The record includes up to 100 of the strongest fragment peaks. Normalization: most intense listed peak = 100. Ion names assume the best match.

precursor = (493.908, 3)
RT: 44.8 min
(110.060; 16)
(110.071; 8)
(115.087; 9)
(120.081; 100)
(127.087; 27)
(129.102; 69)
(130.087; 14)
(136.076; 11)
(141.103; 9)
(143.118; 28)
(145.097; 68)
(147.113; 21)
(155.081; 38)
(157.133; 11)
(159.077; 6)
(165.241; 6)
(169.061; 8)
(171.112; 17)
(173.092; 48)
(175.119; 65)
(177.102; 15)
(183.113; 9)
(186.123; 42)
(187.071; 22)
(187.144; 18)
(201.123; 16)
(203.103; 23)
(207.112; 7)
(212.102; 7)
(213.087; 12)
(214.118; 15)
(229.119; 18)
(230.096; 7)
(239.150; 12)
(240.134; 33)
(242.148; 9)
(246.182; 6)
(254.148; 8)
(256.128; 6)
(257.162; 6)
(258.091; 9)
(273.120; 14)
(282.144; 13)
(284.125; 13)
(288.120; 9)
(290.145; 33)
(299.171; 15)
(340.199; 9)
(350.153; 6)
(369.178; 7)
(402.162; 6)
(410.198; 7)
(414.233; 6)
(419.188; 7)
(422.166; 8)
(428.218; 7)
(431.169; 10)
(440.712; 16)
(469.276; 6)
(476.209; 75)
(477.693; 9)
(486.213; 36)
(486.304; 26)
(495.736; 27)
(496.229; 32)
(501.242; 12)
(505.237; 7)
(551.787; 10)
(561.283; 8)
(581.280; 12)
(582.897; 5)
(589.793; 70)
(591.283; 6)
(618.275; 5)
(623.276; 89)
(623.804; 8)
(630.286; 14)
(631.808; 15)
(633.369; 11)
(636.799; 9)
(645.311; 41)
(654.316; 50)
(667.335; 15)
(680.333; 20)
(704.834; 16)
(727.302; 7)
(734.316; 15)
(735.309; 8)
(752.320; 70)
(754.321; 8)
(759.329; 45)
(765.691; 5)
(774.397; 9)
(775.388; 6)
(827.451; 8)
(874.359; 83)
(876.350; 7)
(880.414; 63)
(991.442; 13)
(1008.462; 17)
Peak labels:
175.119,y1
290.145,y2
419.188,y3
476.209,y4
623.276,y5
752.320,y6
880.414,y7
440.712,y7++
561.283,y9++
589.793,y10++
654.316,y11++
704.834,y12++
173.092,b2
273.120,y2-NH3
402.162,y3-NH3
230.096,y4-NH3++
734.316,y6-H2O
991.442,y8-NH3
495.736,y8-H2O++
496.229,y8-NH3++
581.280,y10-NH3++
645.311,y11-H2O++
155.081,b2-H2O
284.125,b3-H2O
145.097,a2
143.118,GL-CO internal
159.077,EG-CO internal
169.061,EG-H2O internal
171.112,GL internal
187.071,EG internal
242.148,LQ internal
257.162,QK internal
288.120,TEG internal
299.171,GLQ internal
120.081,imm. F
Rank 1: ATEGLQKEFGEDR
Estimated probability: 99%
Close rivals: none
Theoretical neutral mass: 1478.7001 Da
Protein's organism: Bacillus atrophaeus
Order not fixed by the main ion series: L5-Q6

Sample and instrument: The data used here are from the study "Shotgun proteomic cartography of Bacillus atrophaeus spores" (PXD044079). Material from Bacillus atrophaeus ATCC 9372 was analysed. The sample: strain: ATCC 9372; material: spores; extract: SDS-PAGE single band, trypsin digest. The digest was prepared with trypsin. Instrument | Q Exactive HF.